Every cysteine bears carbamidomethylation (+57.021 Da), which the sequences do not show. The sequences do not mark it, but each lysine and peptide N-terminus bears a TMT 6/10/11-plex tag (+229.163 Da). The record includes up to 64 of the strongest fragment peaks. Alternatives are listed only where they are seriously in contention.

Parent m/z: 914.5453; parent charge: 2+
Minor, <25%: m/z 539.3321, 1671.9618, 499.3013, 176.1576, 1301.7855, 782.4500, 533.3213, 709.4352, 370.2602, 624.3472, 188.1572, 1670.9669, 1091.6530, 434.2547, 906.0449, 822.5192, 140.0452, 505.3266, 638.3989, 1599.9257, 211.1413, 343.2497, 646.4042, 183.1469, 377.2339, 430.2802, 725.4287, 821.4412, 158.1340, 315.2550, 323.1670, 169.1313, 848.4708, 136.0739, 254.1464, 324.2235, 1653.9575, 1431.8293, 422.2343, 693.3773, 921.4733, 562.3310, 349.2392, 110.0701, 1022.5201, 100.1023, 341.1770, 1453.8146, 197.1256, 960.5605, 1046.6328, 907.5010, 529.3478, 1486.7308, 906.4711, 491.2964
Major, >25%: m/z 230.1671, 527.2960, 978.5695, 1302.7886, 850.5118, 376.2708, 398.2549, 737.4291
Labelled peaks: y1 +K 376.27 | y2 +Y 539.33 | y3 +V 638.40 | y4 +S 725.43 | y5 +G 782.45 | y7 +PV 978.57 | y8 +L 1091.65 | y10 +PI 1301.79 | b2 +PA 398.25 | b3 +E 527.30 | b4 +P 624.35 | b5 +I 737.43 | b6 +L 850.51 | b8 +PV 1046.63 | y7-H2O 960.56 | a2 370.26 | a3 499.30 | a5 709.44 | a6 822.52 | int. PV-CO 169.13 | int. PI-CO 183.15 | int. PV 197.13 | int. PI 211.14 | int. PVG 254.15 | int. PIL 324.22 | int. PVGS 341.18 | Y immonium 136.07 | cleaved tag 230.17
Sequences that fit: {"PAEPILPVGSVYK": 0.99}
PTMs: only the fixed ones; Elemental formula: C81[13C]8H144N16[15N]2O22; Calculated monoisotopic mass: 1827.0912 Da; Mass error: -8.3 ppm; Intensity explained: 69%; Bond coverage: 10 of 12; Protein match: Drebrin-like protein (NEMVEDRAFT_v1g137751, A7SYD1); Taxon: Nematostella vectensis; Neutral mass: 1827.076 Da; Order taken from the database: P1-A2, P7-V8

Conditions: The sample analysed here came from Nematostella vectensis. Recorded for this sample: material: decellularized mesoglea (extracellular matrix). The sample was digested using trypsin. The instrument was Q Exactive.